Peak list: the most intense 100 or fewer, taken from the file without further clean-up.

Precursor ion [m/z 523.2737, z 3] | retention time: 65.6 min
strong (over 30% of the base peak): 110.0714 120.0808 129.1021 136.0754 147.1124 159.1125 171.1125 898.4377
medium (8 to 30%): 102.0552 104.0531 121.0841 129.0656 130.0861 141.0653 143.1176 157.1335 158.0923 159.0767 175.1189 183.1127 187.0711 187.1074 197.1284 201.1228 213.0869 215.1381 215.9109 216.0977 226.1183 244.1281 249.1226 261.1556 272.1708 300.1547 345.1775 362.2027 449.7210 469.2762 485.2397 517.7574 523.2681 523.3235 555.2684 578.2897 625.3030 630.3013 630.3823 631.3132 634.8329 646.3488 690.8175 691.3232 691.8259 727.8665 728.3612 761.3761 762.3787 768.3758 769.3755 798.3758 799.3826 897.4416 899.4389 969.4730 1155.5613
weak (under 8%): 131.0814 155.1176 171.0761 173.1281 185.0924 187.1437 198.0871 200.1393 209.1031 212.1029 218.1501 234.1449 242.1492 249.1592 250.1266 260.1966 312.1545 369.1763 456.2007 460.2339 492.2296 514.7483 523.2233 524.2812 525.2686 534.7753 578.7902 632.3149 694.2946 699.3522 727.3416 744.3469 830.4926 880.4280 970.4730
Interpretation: LGEISVAHN(deam)GNLTNK
Confidence: high
Modified residues: deamidation on N9 | Molecular formula: C66H110N20O24 | Theoretical neutral mass: 1566.8002 Da | Mass error: -0.6 ppm | Share of listed intensity explained: 38%
Fragment assignments: imm E (102.0552); imm H (110.0714); y1-H2O (129.1021); y1-NH3 (130.0861); y2²⁺ (131.0814); a2 (143.1176); y1 (147.1124); b2 (171.1125); y2-NH3 (244.1281); y2 (261.1556); b3 (300.1547); y3-NH3 (345.1775); y3 (362.2027); y8²⁺ (449.7210); y9²⁺ (485.2397); y10²⁺ (534.7753); y11²⁺ (578.2897); y11²⁺ M+1 (578.7902); y12²⁺ (634.8329); y6 (646.3488); y13²⁺ (699.3522); y14²⁺ (727.8665); y7-NH3 (744.3469); y7 (761.3761); y7 M+1 (762.3787); y8-H2O (880.4280); y8 (898.4377); y8 M+1 (899.4389); y9 (969.4730); y9 M+1 (970.4730)

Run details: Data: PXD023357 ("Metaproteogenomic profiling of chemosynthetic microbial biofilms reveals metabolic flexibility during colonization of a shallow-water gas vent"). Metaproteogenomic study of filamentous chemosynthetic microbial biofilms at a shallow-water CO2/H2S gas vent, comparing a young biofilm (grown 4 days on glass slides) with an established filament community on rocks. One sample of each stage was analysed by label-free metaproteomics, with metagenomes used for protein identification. Experimental condition: organism: microbial mat metagenome (Epsilon- and Gammaproteobacteria); material: filamentous microbial biofilm; setting: shallow-water marine gas vent, about 3 m depth; extract: total protein, Laemmli buffer and urea, in-gel trypsin digest; method: label-free nanoLC-MS/MS, C18, Q Exactive HF, data-dependent acquisition. Peptides were produced with trypsin as the protease.